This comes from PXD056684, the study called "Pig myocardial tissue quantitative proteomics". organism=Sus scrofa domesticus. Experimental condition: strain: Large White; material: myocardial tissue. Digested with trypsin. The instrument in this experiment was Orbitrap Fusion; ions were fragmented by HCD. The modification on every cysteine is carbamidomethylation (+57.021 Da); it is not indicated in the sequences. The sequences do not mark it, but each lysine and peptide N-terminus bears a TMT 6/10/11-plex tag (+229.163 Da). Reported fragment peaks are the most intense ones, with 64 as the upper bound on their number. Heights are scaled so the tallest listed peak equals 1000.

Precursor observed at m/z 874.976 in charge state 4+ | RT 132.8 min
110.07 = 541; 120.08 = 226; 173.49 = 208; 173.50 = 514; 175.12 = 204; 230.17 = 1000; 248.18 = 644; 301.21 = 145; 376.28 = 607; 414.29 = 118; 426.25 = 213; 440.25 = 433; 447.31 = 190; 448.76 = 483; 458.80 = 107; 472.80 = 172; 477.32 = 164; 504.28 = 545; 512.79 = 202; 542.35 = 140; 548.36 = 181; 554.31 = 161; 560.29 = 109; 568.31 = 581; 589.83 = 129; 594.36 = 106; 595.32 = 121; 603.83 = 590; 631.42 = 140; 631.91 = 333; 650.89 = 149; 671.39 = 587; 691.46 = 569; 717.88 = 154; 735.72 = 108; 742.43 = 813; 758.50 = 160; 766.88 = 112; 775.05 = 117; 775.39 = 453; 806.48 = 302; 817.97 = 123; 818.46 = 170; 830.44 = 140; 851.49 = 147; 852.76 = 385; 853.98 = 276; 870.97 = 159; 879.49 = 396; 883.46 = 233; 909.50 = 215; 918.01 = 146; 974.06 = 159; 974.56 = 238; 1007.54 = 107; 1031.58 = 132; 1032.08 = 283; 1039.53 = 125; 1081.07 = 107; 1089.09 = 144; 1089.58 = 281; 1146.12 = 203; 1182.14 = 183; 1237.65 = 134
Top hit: ALQEAHQQALDDLQAEEDKVN[Deamidated]TLTK
Match confidence: probable
PTMs: deamidation on N21
Chemical formula: C142[13C]12H253N36[15N]3O52
Matched intensity: 63%
Bonds covered: 20 of 24
Explained peaks: 110.07 is immonium H | 230.17 is tag ion | 301.21 is b1 | 376.28 is y1 | 414.29 is b2 | 440.25 is b6++ | 477.32 is y2 | 504.28 is b7++ | 542.35 is b3 | 568.31 is b8++ | 595.32 is b9-NH3++ | 603.83 is b9++ | 631.91 is y7++ | 671.39 is b4 | 691.46 is y4 | 717.88 is b11++ | 742.43 is b5 | 766.88 is b12-NH3++ | 775.39 is b12++ | 806.48 is y5 | 818.46 is y10++ | 851.49 is a6 | 853.98 is y11++ | 879.49 is b6 | 909.50 is y12-NH3++ | 918.01 is y12++ | 974.56 is y13++ | 1007.54 is b7 | 1032.08 is y14++ | 1081.07 is y15-NH3++ | 1089.58 is y15++ | 1146.12 is y16++